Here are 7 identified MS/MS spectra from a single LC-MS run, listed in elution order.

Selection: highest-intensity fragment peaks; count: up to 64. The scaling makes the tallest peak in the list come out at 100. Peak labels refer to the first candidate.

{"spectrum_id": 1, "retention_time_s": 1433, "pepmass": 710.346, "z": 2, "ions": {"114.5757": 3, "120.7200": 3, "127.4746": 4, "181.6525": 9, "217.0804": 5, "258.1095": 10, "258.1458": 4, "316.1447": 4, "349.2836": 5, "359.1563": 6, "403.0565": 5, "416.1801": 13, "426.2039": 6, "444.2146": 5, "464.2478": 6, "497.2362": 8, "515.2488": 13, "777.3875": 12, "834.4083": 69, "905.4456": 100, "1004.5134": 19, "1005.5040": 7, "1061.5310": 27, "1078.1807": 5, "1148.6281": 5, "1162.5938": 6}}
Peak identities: 217.08 (DT internal), 258.11 (b3), 258.15 (TGV internal), 359.16 (b4), 416.18 (b5), 464.25 (y4), 497.24 (b6-H2O), 515.25 (b6), 777.39 (y7), 834.41 (y8), 905.45 (y9), 1004.51 (y10), 1061.53 (y11), 1162.59 (y12)
Hits:
  AADTGVAGGQQSTTR: 99%

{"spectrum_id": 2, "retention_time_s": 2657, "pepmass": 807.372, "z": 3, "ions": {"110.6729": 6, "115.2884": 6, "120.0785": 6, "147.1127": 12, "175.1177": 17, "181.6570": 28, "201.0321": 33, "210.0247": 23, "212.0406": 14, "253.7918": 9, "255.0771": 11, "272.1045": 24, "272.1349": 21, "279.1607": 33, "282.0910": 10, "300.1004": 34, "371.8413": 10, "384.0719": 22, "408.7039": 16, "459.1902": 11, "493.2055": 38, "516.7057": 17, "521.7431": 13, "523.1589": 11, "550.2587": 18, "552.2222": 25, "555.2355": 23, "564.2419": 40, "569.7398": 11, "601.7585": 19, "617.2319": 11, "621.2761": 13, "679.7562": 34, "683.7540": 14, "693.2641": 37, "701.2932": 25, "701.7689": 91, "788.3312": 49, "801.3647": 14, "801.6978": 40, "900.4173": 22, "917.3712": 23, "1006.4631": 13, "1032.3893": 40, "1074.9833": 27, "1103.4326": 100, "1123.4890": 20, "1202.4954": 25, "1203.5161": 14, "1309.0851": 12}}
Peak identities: 175.12 (y1), 272.13 (b2), 279.16 (y4^2), 408.70 (y7^2), 521.74 (y9^2), 550.26 (y10^2), 621.28 (b5), 801.36 (prec-H2O^3), 801.70 (prec-NH3^3), 900.42 (y17^2), 1006.46 (y19^2), 1074.98 (y20^2), 1123.49 (b21^2)
Hits:
  RDHPDEAC[+57.0215]GVLAGPEGSDRPER: 90%

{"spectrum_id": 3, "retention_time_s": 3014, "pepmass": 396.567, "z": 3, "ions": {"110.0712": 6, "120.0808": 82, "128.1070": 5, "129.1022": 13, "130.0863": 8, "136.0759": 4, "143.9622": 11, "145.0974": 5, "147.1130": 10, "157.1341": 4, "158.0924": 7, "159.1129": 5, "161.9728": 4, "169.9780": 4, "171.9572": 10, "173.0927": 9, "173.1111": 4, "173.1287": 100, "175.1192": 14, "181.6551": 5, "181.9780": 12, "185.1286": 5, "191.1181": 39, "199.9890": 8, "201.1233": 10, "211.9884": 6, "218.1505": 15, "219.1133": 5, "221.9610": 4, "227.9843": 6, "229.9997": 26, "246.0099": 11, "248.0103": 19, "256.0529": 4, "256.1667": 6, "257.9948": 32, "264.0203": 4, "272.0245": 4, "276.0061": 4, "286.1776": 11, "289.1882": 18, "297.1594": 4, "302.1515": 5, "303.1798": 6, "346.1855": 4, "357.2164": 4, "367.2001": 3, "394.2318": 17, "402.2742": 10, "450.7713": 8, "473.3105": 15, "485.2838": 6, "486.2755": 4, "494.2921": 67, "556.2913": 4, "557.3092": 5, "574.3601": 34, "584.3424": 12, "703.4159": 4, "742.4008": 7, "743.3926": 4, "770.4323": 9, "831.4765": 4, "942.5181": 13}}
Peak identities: 158.09 (y1-NH3), 173.13 (a2), 175.12 (y1), 201.12 (b2), 256.17 (GVV internal), 286.18 (VVS internal), 485.28 (b5), 494.29 (y10^2), 584.34 (b6), 703.42 (y7), 743.39 (y8-NH3), 831.48 (y9), 942.52 (b10)
Hits:
  SLRAGVVSTAAR: 95%

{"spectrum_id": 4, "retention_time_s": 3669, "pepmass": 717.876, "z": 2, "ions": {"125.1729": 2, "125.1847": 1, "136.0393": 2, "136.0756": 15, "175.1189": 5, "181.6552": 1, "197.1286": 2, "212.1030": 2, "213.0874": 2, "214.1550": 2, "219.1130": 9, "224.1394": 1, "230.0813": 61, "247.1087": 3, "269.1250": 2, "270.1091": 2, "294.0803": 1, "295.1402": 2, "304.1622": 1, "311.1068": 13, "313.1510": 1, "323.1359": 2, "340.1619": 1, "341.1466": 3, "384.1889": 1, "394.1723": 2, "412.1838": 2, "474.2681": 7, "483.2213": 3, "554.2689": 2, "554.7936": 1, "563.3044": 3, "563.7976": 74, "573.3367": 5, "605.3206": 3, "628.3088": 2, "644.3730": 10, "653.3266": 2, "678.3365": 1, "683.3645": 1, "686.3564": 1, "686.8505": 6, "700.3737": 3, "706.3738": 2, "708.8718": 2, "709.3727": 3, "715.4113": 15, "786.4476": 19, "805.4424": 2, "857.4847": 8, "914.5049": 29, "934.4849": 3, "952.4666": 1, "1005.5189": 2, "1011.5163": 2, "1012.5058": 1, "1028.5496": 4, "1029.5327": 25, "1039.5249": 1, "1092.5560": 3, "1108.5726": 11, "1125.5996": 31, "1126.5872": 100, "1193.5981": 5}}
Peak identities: 175.12 (y1), 214.16 (a2), 224.14 (b2-H2O), 605.32 (y5), 706.37 (y6), 708.87 (prec-H2O^2), 709.37 (prec-H2O^2 isotope), 805.44 (y7), 934.48 (y8), 1005.52 (y9), 1092.56 (y10), 1193.60 (y11)
Hits:
  QLTSAEVTESTLR: 90%
Probable second peptide in the scan: YM[+15.9949]PNGAAAAVGLER, charge 2, m/z 718.35; its peaks: 304.16 (y2), 311.11 (b2), 474.27 (y4), 573.34 (y5), 644.37 (y6), 715.41 (y7), 786.45 (y8), 857.48 (y9), 914.50 (y10), 1028.55 (y11), 1125.60 (y12)

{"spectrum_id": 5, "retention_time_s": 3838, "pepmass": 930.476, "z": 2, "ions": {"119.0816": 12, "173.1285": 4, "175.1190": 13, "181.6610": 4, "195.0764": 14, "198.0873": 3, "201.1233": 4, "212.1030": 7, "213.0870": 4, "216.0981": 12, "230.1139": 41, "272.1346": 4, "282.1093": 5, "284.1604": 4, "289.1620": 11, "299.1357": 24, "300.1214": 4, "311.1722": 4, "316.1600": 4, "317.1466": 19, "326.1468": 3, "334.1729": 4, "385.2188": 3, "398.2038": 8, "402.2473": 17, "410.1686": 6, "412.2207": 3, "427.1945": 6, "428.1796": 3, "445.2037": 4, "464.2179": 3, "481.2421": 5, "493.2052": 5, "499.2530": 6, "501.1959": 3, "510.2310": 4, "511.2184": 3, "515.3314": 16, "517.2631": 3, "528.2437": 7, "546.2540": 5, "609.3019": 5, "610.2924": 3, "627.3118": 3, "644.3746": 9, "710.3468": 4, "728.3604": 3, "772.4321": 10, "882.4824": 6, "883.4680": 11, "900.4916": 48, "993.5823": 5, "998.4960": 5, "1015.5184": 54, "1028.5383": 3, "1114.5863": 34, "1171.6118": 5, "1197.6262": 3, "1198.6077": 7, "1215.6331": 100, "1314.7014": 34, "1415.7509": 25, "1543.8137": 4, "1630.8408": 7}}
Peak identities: 173.13 (TV-CO internal), 175.12 (y1), 198.09 (QS-H2O internal), 201.12 (TV internal), 212.10 (b2-H2O), 213.09 (b2-NH3), 216.10 (QS internal), 230.11 (b2), 272.13 (y2-NH3), 289.16 (y2), 299.14 (b3-H2O), 300.12 (b3-NH3), 317.15 (b3), 385.22 (y3-NH3), 402.25 (y3), 427.19 (b4-H2O), 428.18 (b4-NH3), 445.20 (b4), 499.25 (y8-H2O^2), 501.20 (DQQE internal), 515.33 (y4), 528.24 (b5-H2O), 546.25 (b5), 627.31 (b6-H2O), 644.37 (y5), 728.36 (b7-H2O), 772.43 (y6), 882.48 (y7-H2O), 883.47 (y7-NH3), 900.49 (y7), 998.50 (y8-NH3), 1015.52 (y8), 1114.59 (y9), 1197.63 (y10-H2O), 1198.61 (y10-NH3), 1215.63 (y10), 1314.70 (y11), 1415.75 (y12), 1543.81 (y13), 1630.84 (y14)
Hits:
  TQSQTVTVDQQEILNR: 99%

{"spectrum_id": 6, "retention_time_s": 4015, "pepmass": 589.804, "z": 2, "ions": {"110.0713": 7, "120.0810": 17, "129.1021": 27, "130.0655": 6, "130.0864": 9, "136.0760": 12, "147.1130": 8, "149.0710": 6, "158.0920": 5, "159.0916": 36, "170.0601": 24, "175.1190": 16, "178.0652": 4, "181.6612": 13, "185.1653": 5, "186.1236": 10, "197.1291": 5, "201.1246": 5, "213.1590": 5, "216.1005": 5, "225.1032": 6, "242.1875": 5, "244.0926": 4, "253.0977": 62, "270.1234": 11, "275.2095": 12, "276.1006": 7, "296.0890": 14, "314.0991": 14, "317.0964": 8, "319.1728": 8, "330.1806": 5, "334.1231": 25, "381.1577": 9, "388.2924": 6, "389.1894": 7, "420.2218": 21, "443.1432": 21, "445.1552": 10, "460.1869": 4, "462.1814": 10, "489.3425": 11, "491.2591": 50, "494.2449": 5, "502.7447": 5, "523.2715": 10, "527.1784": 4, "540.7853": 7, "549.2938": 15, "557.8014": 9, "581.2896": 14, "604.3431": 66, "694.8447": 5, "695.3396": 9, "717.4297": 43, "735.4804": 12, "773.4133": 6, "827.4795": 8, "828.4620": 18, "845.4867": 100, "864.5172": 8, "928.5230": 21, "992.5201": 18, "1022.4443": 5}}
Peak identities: 158.09 (y1-NH3), 159.09 (immonium W), 175.12 (y1), 270.12 (b2-CH4SO), 276.10 (M[+15.9949]Q internal), 319.17 (y3), 334.12 (b2), 389.19 (M[+15.9949]QL internal), 420.22 (y4), 445.16 (b3-NH3), 462.18 (b3), 491.26 (y5), 557.80 (prec-CH4SO^2), 581.29 (prec-NH3^2), 604.34 (y6), 717.43 (y7), 827.48 (y8-H2O), 828.46 (y8-NH3), 845.49 (y8), 928.52 (y9-CH4SO), 992.52 (y9)
Hits:
  WM[+15.9949]QLLATSGR: 99%

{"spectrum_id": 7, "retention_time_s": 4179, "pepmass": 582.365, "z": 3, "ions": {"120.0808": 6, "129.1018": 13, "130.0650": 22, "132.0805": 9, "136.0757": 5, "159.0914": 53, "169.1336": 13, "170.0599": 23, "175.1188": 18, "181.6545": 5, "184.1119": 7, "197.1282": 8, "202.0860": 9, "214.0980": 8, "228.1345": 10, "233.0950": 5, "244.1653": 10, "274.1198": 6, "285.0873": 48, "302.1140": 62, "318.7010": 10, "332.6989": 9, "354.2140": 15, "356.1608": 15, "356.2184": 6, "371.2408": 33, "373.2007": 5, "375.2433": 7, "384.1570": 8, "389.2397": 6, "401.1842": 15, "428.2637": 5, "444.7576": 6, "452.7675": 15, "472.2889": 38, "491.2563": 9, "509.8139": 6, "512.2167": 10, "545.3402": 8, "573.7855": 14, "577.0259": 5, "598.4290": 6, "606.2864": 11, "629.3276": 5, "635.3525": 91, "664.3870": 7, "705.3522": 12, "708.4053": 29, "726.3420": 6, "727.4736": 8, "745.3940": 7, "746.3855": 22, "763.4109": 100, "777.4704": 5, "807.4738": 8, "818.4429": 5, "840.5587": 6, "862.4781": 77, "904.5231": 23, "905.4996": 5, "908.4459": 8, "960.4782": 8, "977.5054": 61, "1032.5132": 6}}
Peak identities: 129.10 (y1-H2O), 244.17 (y2), 332.70 (b5^2), 389.24 (b6^2), 444.76 (b7-NH3^2), 509.81 (b8^2), 598.43 (y5), 664.39 (b5), 727.47 (y6), 777.47 (b6), 840.56 (y7)
Hits:
  KRHEILQLELLKPK: 90%
Probable second peptide in the scan: WDVQYTPVR, charge 2, m/z 582.30; its peaks: 175.12 (y1), 302.11 (b2), 371.24 (y3), 401.18 (b3), 472.29 (y4), 635.35 (y5), 763.41 (y6), 862.48 (y7), 977.51 (y8)

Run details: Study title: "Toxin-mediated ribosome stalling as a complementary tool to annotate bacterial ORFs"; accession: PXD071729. Organism(s): Mycobacterium tuberculosis H37Rv. Enzyme used for proteolysis: trypsin. The measurements were made on Orbitrap Eclipse.